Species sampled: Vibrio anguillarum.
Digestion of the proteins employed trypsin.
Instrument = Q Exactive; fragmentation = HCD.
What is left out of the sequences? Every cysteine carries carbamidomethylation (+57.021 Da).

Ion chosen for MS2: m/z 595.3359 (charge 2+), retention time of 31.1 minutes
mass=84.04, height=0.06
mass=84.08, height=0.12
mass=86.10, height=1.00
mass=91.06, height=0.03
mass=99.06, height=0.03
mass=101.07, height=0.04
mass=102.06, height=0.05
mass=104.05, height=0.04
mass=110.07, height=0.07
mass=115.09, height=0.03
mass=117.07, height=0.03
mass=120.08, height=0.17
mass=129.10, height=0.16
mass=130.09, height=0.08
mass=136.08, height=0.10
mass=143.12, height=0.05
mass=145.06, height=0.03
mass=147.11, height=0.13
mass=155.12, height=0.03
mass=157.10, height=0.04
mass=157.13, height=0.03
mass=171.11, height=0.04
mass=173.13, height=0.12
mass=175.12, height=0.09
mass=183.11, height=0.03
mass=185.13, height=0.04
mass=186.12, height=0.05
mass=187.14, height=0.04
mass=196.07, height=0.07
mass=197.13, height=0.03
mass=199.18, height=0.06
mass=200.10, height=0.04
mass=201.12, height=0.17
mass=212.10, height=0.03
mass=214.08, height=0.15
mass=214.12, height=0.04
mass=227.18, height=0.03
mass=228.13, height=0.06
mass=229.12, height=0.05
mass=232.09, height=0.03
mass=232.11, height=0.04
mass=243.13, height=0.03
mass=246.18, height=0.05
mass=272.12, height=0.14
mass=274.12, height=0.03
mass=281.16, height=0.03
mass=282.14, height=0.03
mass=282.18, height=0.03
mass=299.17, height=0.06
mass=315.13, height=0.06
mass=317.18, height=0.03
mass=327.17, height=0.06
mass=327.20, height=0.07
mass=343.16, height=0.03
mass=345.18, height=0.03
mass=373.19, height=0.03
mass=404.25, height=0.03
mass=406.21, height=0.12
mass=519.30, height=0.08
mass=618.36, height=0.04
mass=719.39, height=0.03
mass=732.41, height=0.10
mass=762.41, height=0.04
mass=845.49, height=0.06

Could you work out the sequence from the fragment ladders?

A precursor at m/z 595.3359 with charge 2+ means a neutral mass of 1188.657 Da.

Stepping through the y ions from the C-terminus, beginning from water plus a proton (19.018):
y1 147.11: +128.09 = K
y2 246.18: +99.07 = V
y3 406.21: +160.03 = C(+57.02)
y4 519.30: +113.09 = L/I
y5 618.36: +99.06 = V
y6 732.41: +114.05 = N
y7 845.49: +113.08 = L/I
Between the last y ion and the whole peptide (MH+): 344.17 = residues left unassigned

b ladder, starting at 1.007 for a proton, read from the N-terminus:
b2 145.06: +144.05 = a gap that may be G + S (this step gives no order)
b3 232.09: +87.03 = S
b4 345.18: +113.09 = L/I

That gives {144.05}SLLNVLCVK; these steps do not settle the rest. Read L as L or I.

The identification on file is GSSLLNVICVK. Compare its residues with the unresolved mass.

GS weighs 144.053, for the gap of 144.05.
The peptide's calculated mass is 1188.654 Da.

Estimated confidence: 99%
Fragment matches:
y(1) +K	147.11
y(2) +V	246.18
y(3) +C	406.21
y(4) +I	519.30
y(5) +V	618.36
y(6) +N	732.41
y(7) +L	845.49
b(2) +GS	145.06
b(3) +S	232.09
b(4) +L	345.18
y(1)-H2O	129.10
y(1)-NH3	130.09
b(3)-H2O	214.08
b(4)-H2O	327.17
a(2)	117.07
a(4)	317.18
internal SL-CO	173.13
internal SL-H2O	183.11
internal NV-CO	186.12
internal LL-CO	199.18
internal SL	201.12
internal NV	214.12
internal LL	227.18
internal LN	228.13
internal IC	274.12
internal LNV	327.20
internal VIC	373.19
immonium K-NH3	84.08
immonium L/I	86.10